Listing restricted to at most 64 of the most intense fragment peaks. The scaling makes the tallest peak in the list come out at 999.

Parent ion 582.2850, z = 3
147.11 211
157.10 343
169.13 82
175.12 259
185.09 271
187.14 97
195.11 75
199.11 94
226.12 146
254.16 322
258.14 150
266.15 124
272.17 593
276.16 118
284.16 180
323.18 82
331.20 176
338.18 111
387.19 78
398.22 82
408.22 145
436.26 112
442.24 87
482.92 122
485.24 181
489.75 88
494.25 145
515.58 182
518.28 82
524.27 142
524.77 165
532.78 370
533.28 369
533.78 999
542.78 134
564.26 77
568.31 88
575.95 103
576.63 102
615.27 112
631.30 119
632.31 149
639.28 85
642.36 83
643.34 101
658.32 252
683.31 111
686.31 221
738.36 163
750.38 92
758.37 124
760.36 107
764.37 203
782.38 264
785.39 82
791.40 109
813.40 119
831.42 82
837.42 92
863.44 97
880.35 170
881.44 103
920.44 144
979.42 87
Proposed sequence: DRDEVAVETSSPQPSK
Certainty: 90%
Other candidates: none in contention
PTMs: none
Chemical formula: C71H117N21O30
Theoretical neutral mass: 1743.8275 Da
Precursor mass error: +3.2 ppm
Matched intensity: 16%
Bonds covered: 7 of 15
Neutral mass: 1743.833 Da
Stretches of unproven order: D1-V5, T9-S10, S11-Q13, P14-S15
Annotation: 147.11 -> y1, 157.10 -> y3-18^2, 331.20 -> y3, 615.27 -> b5, 643.34 -> y6, 658.32 -> a6, 686.31 -> b6, 785.39 -> b7, 813.40 -> y8-18, 831.42 -> y8

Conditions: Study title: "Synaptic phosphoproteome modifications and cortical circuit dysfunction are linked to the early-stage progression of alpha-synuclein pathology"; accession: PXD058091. The biological source of the sample is Mus musculus. Sample conditions: strain: C57; material: sensorimotor cortex homogenate; treatment: alpha-synuclein preformed fibrils; time: 3 months post-injection; extract: phosphopeptide enrichment (PolyMAC). Cleavage enzyme: trypsin. The spectra come from Orbitrap Fusion Lumos, and fragmentation was by HCD.